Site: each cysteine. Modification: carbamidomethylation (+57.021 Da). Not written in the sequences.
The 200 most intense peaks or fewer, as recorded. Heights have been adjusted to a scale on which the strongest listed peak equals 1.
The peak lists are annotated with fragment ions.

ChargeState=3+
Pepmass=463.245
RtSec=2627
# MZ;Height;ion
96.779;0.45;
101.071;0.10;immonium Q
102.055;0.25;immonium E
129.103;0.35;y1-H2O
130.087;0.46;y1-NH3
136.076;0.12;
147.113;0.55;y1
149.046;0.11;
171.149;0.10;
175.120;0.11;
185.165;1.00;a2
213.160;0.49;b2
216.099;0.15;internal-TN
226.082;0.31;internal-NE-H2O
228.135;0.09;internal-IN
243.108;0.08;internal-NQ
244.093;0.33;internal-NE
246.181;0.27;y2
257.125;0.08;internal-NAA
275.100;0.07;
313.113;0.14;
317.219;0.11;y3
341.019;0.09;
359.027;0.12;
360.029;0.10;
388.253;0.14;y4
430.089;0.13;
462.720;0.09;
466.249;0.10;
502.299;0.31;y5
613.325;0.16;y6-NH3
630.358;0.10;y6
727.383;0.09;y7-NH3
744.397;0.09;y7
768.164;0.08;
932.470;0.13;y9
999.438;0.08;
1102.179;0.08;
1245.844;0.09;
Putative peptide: VINESTNQNAAVK, probability 99%
PTMs: none
Formula: C57H98N18O22
Calculated monoisotopic mass: 1386.7103 Da
Intensity explained: 73%
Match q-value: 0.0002
Species: Escherichia coli

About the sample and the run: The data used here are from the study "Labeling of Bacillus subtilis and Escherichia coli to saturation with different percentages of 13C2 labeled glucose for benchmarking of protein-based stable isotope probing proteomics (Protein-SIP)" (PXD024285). The study's record names Escherichia coli and Bacillus subtilis subsp. subtilis 6051-HGW. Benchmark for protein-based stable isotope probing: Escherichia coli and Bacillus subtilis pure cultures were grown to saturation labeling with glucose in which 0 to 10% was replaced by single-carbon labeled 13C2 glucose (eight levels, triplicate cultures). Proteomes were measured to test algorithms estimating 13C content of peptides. Sample details: strain: K12; material: cells; medium: M9 minimal medium with glucose; treatment: glucose-2-13C labeling; dose: 0% 13C2 glucose (natural abundance). The protease here was trypsin. Fragment spectra were generated by HCD and measured on Q Exactive Plus.